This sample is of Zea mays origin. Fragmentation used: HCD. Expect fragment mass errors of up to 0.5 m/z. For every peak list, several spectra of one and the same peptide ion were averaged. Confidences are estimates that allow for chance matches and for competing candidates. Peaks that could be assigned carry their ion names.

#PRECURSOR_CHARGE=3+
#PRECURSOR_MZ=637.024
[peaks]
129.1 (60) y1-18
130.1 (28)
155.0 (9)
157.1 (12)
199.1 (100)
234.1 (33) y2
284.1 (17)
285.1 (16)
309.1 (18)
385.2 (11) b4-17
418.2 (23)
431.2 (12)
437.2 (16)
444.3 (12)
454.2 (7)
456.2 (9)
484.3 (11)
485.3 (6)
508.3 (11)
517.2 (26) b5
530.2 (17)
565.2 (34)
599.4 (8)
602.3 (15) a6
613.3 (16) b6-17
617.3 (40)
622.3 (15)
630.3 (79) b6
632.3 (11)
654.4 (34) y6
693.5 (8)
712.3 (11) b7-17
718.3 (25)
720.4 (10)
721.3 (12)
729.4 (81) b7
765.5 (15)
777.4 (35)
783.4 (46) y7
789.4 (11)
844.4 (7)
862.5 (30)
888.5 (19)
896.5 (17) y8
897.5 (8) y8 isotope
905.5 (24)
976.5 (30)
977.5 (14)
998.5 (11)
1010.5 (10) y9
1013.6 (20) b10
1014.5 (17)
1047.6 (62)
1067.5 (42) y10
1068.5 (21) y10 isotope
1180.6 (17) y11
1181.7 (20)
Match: KAMADLVLGNLEAHVLSK 99%
PTMs: none; Theoretical neutral mass: 1908.0503 Da; Backbone bonds with an ion: 9 of 17